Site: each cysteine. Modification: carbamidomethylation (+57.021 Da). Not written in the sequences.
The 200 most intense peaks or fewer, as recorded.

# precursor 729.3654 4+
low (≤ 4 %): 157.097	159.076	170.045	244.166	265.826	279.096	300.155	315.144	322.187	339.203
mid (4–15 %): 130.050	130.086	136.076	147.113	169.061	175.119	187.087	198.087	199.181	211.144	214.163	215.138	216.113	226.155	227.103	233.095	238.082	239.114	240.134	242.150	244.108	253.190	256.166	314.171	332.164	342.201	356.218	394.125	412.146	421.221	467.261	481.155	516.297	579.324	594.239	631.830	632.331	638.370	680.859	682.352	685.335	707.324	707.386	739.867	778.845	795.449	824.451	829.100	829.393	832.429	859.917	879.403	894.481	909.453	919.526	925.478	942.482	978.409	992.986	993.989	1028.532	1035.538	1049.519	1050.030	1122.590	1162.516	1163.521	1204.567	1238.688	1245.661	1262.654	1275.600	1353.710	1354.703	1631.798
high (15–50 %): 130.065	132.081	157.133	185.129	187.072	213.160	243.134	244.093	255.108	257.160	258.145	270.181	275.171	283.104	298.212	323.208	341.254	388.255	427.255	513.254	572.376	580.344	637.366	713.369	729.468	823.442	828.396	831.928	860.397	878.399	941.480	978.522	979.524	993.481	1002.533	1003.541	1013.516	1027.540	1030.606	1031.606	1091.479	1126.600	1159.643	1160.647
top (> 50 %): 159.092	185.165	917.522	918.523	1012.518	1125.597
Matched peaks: 130.086 y1-NH3, 147.113 y1, 159.076 a2, 159.092 immonium W, 169.061 b2-H2O, 187.072 b2, 244.093 b3, 257.160 y2-H2O, 258.145 y2-NH3, 275.171 y2, 283.104 b4-H2O, 298.212 ALI internal, 300.155 AID internal, 315.144 GWA internal, 323.208 PPK internal, 388.255 y3, 412.146 b5-H2O, 467.261 PPKGS internal, 572.376 y5, 580.344 PPKGSL internal, 631.830 y11^2, 632.331 y11^2 M+1, 682.352 y12^2, 739.867 y13^2, 829.100 y23^3, 831.928 y15^2, 832.429 y15^2 M+1, 878.399 b10-H2O, 879.403 b10-H2O M+1, 978.522 y9, 979.524 y9 M+1, 1125.597 y10, 1126.600 y10 M+1, 1262.654 y11
Candidates:
#1 EGGGEPPKGSLGWAIDTHFGSFDALIQK | fairly confident
Modified residues: none; Elemental formula: C132H196N34O41; Calculated monoisotopic mass: 2913.4297 Da; Mass error: +1.0 ppm; Backbone bonds with an ion: 13 of 27; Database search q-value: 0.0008; Residues the ladder does not order: E1-G2, G4-E5, P6-W13, A14-I15, G20-D23, A24-L25
Probably mixed in: LVGVVSDYDLLALDSISGHGR (3+, m/z 729.39): 175.119 y1, 213.160 b2, 270.181 b3, 513.254 y5, 713.369 y7, 828.396 y8, 941.480 y9, 1012.518 y10, 1238.688 y12, 1353.710 y13, 1631.798 y15

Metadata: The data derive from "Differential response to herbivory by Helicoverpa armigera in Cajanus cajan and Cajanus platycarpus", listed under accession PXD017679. Sample: Cajanus cajan. Recorded for this sample: material: leaf. Enzyme: trypsin. The experiment used Q Exactive HF as its mass spectrometer.